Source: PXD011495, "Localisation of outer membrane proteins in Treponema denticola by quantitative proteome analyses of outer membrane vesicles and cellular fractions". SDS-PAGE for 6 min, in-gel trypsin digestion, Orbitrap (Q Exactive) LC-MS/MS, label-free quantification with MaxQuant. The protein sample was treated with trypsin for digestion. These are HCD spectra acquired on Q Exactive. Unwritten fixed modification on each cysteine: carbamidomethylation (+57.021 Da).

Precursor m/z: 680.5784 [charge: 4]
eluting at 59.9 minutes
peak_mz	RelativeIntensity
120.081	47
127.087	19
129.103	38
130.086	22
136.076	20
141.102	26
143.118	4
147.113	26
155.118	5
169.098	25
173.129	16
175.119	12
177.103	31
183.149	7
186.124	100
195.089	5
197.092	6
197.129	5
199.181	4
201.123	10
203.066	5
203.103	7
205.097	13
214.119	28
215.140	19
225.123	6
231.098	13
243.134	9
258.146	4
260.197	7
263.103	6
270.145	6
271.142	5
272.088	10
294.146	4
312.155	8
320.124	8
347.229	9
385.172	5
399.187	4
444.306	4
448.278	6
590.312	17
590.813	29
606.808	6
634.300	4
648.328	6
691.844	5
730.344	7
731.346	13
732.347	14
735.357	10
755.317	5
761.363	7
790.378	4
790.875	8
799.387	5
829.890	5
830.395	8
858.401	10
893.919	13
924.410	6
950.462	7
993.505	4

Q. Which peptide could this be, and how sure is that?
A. NVGFDSSLIAGHGHDDRVCAYTSLK
Confidence: very high

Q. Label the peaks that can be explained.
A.
120.081,imm(F)
129.103,y1-H2O
130.086,y1-NH3
136.076,imm(Y)
147.113,y1
173.129,internal SL-CO
177.103,internal GF-CO
186.124,a2
195.089,internal GH
197.092,b2-NH3
201.123,internal SL
203.066,internal DS
205.097,internal GF
214.119,b2
260.197,y2
263.103,internal FD
271.142,b3
320.124,internal GFD
347.229,y3
448.278,y4
606.808,y10^2+
761.363,y13^2+
829.890,y14^2+
830.395,y14^2+ isotope
858.401,y15^2+
893.919,y16^2+
950.462,y17^2+

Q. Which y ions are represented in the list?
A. y1, y2, y3, y4, y10, y13, y14, y15, y16 and y17.

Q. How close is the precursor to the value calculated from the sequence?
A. With a calculated m/z of 680.5778, the error comes to +0.9 ppm.